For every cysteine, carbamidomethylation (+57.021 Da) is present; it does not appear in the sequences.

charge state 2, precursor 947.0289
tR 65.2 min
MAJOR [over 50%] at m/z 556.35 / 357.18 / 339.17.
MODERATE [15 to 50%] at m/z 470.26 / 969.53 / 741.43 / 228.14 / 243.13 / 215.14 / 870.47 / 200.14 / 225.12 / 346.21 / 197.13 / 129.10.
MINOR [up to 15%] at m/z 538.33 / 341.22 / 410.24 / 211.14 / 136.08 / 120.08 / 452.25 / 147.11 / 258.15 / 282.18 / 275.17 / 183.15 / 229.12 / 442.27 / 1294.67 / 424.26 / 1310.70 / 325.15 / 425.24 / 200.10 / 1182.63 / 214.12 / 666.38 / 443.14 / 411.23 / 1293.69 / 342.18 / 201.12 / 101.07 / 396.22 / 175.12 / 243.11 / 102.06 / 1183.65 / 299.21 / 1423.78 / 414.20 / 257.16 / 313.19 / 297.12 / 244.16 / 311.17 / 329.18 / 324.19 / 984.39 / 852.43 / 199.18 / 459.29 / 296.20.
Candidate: ELNLIQNVVEGQPLAQK (prob. 99%)
Formula: C83H141N23O27
Monoisotopic mass: 1892.0367 Da
Matched intensity: 84%
Bonds covered: 13 of 16
Measured neutral mass: 1892.043 Da
Residues whose order the peaks leave open: E1-L2, N7-V8, G11-Q12
Fragment annotation: 556.35 = y5, 357.18 = b3, 339.17 = b3-18, 470.26 = b4, 969.53 = y9, 741.43 = y7, 228.14 = internal LN, 243.13 = b2, 215.14 = a2, 870.47 = y8, 200.14 = internal LN-28, 225.12 = b2-18, 346.21 = y3, 129.10 = y1-18, 341.22 = internal LNL, 410.24 = internal QPLA, 211.14 = internal PL, 452.25 = b4-18, 147.11 = y1, 258.15 = y2-17, 282.18 = internal PLA, 275.17 = y2, 183.15 = internal PL-28, 229.12 = internal VE, 442.27 = y4-17, 1310.70 = y12, 200.10 = internal AQ, 1182.63 = y11, 214.12 = internal NV, 1293.69 = y12-17, 342.18 = internal QNV, 201.12 = internal VE-28, 101.07 = Q immonium, 396.22 = internal GQPL, 243.11 = internal QN, 102.06 = a1, 1423.78 = y13, 414.20 = internal VEGQ, 257.16 = y2-18, 313.19 = internal NVV, 329.18 = a3, 459.29 = y4

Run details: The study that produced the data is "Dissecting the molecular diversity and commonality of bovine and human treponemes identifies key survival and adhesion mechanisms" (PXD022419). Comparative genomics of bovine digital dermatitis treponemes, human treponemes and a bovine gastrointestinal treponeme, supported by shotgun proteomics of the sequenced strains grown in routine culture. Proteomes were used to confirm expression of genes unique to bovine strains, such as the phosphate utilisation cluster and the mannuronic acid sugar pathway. Sample details: material: cell pellet. The peptides come from proteins digested with trypsin. The mass spectrometer was Q Exactive.